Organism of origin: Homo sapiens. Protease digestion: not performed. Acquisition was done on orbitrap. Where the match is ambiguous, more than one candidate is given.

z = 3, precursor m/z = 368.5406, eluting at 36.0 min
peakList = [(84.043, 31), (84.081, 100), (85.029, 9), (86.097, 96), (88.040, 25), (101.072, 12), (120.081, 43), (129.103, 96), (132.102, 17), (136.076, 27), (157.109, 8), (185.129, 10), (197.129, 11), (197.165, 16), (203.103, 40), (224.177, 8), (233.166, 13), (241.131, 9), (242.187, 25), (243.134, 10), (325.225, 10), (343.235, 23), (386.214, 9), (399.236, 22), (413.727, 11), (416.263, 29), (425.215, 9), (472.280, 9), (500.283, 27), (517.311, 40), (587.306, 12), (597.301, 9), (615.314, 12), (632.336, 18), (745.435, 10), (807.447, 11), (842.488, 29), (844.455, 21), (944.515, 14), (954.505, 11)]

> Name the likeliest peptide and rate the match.
KLTEDTRQL (99%)

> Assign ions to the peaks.
84.081 K-NH3 immonium | 86.097 L/I immonium | 88.040 D immonium | 101.072 Q immonium | 132.102 y1 | 224.177 b2-H2O | 242.187 b2 | 243.134 y2-NH3 | 325.225 b3-H2O | 343.235 b3 | 386.214 internal TRQ | 399.236 y3-NH3 | 413.727 b7-H2O^2 | 416.263 y3 | 472.280 b4 | 500.283 y4-NH3 | 517.311 y4 | 587.306 b5 | 615.314 y5-NH3 | 632.336 y5 | 844.455 b7 | 954.505 b8-H2O